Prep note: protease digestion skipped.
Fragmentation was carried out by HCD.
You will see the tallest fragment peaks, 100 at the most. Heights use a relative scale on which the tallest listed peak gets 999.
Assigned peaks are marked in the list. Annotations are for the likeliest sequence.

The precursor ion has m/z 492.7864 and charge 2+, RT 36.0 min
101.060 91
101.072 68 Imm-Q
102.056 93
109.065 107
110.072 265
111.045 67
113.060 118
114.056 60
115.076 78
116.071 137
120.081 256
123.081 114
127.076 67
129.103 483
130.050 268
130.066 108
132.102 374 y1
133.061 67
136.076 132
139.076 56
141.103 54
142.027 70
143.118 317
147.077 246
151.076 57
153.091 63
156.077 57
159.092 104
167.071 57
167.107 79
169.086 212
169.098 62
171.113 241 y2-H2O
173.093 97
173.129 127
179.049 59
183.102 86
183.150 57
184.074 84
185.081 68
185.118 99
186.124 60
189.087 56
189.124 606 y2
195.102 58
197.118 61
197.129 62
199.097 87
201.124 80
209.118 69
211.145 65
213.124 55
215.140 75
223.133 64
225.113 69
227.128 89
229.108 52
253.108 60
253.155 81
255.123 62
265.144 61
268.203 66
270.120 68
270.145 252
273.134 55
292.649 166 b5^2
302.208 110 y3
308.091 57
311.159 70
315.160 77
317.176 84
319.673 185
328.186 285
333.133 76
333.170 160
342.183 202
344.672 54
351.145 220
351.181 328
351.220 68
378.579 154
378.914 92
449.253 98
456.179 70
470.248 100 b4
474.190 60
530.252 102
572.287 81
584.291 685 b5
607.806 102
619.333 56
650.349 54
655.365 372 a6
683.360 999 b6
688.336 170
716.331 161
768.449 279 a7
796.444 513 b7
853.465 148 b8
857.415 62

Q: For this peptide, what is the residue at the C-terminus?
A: Residue: leucine or isoleucine (L/I).

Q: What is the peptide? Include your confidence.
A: {"RQGQNVIGL": "99%"}

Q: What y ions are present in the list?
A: y1, y2 and y3.

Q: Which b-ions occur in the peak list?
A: b4, b5, b6, b7 and b8.